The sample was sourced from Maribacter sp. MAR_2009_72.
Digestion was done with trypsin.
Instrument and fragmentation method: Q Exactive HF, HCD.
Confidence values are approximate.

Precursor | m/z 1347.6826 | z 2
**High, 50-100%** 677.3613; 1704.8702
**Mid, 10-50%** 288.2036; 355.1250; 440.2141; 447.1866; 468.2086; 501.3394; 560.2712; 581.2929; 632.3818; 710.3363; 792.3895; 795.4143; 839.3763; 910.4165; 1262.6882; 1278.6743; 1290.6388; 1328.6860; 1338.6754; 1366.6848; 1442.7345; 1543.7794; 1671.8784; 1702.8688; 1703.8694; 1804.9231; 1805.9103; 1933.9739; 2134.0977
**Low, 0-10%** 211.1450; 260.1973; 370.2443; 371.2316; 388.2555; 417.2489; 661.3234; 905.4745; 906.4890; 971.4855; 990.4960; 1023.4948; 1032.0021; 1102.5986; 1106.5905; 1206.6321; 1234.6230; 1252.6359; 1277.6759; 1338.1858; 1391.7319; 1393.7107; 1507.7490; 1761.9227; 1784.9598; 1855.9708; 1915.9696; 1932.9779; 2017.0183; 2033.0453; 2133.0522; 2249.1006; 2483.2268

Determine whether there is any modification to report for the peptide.
Yes, the peptide has cyclisation to pyroglutamate on the N-terminus.

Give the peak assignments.
260.20: y2 +LK
388.26: y3 +Q
501.34: y4 +I
632.38: y5 +M
1102.60: y9
1328.69: y11 +PE
1442.73: y12 +N
1543.78: y13 +T
1671.88: y14 +K
1784.96: y15 +L
355.13: b4
468.21: b5 +I
581.29: b6 +L
710.34: b7 +E
839.38: b8 +E
910.42: b9 +A
1023.49: b10 +L
1252.64: b12 +KT
1366.68: b13 +N
1032.00: b19++
370.24: y3-H2O
371.23: y3-NH3
1234.62: b12-H2O
440.21: a5
1338.68: precursor-H2O++

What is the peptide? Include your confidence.
(pyro)-QGADILEEALKTNPENENIMIQLK
Conf.: firm, 99%